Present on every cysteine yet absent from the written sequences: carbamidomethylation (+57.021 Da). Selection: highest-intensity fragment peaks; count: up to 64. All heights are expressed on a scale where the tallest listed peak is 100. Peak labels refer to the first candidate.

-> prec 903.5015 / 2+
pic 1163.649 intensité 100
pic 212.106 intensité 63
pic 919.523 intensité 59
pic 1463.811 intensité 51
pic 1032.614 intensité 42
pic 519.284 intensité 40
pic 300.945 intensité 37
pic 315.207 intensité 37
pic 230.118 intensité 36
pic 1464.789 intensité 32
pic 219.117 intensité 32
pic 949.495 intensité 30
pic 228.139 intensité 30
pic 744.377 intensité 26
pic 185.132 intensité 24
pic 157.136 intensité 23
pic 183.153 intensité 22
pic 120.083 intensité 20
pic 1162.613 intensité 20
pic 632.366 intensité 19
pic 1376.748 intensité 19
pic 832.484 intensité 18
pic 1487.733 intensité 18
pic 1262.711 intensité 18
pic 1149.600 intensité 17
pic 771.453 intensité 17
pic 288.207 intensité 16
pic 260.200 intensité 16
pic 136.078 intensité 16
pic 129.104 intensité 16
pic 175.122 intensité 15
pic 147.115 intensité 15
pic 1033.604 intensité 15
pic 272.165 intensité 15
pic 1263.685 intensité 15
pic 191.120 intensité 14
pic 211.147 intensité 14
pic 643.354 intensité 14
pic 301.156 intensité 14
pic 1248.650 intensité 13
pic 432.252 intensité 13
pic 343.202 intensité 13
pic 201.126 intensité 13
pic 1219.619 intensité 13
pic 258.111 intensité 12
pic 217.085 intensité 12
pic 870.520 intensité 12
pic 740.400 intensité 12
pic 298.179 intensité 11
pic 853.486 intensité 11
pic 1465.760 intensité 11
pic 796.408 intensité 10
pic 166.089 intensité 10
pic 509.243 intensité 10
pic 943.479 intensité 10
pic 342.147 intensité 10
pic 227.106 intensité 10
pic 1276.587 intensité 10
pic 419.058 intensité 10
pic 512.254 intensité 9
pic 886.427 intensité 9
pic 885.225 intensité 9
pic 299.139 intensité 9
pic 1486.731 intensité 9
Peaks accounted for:
| m/z | ion |
|---|---|
| 147.115 | y1 |
| 260.200 | y2 |
| 432.252 | y4 |
| 519.284 | y5 |
| 632.366 | y6 |
| 832.484 | y8 |
| 919.523 | y9 |
| 1032.614 | y10 |
| 1163.649 | y11 |
| 1262.711 | y12 |
| 1376.748 | y13 |
| 1463.811 | y14 |
| 230.118 | b3 |
| 343.202 | b4 |
| 643.354 | b7 |
| 129.104 | y1-H2O |
| 212.106 | b3-H2O |
| 315.207 | a4 |
| 272.165 | int. SAI |
| 301.156 | int. SNV |
Call: ASAISNVMLSSLLSGDLK
Assignment confidence: confident, 99%
Other contenders: nothing close
Molecular formula: C77H136N20O27S
Monoisotopic mass: 1804.9605 Da
Mass error: +15.5 ppm
Matched intensity: 47%
Protein: Homoserine kinase (thrB, A0A2X0QYG8)
Position in protein: 185-202
Species: Brochothrix thermosphacta

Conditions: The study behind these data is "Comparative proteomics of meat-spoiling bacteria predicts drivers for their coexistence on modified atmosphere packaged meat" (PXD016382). Recorded for this sample: material: bacterial cells; medium: meat simulation medium; time: exponential growth phase. Proteins were proteolysed with trypsin. The fragmentation method was HCD, and the measurements were made on Q Exactive HF-X.